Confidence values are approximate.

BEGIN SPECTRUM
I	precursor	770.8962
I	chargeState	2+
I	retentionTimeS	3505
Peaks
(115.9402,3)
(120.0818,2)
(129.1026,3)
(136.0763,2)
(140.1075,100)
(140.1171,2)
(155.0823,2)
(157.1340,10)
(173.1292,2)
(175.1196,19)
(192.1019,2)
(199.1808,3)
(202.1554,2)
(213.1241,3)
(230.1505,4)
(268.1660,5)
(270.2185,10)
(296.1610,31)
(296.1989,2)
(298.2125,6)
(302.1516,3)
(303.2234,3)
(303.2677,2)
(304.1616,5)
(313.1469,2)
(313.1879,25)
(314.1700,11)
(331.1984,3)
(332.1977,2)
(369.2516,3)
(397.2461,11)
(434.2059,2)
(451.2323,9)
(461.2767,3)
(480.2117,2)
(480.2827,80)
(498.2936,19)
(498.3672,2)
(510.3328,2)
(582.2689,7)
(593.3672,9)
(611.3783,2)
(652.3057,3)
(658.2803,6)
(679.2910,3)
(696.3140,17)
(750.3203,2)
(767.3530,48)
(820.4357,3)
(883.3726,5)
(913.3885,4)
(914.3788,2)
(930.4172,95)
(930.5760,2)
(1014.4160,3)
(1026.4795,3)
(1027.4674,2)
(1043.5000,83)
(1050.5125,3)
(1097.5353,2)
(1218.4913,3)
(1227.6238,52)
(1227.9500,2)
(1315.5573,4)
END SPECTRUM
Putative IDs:
1. EK(+56.03)K(+56.03)LYANMFER (fairly high)
Mods: propionylation on K2 and propionylation on K3 | Formula: C70H109N17O20S | Intensity explained: 69% | Observed mass: 1539.778 Da
Peak labels:
120.0818	F immonium
136.0763	Y immonium
175.1196	y1
270.2185	int. K(+56.03)L-CO
296.1610	b2-H2O
298.2125	int. K(+56.03)L
304.1616	y2
314.1700	b2
369.2516	int. K(+56.03)K(+56.03)
434.2059	y3-NH3
451.2323	y3
461.2767	int. K(+56.03)LY
480.2827	b3-H2O
498.2936	b3
582.2689	y4
593.3672	b4-H2O
611.3783	b4
679.2910	y5-NH3
696.3140	y5
750.3203	y6-NH3
767.3530	y6
913.3885	y7-NH3
930.4172	y7
1026.4795	y8-NH3
1043.5000	y8
1227.6238	y9

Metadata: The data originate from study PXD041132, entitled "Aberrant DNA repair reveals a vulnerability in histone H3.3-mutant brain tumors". This one is from Homo sapiens. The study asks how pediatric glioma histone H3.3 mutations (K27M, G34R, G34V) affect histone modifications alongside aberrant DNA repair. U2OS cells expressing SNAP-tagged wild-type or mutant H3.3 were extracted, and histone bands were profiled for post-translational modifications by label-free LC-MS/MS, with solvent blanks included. Sample conditions: strain: U2OS; material: cells (histone gel bands from total extract). The protease here was trypsin. Note that the data were acquired on Q Exactive HF with HCD fragmentation.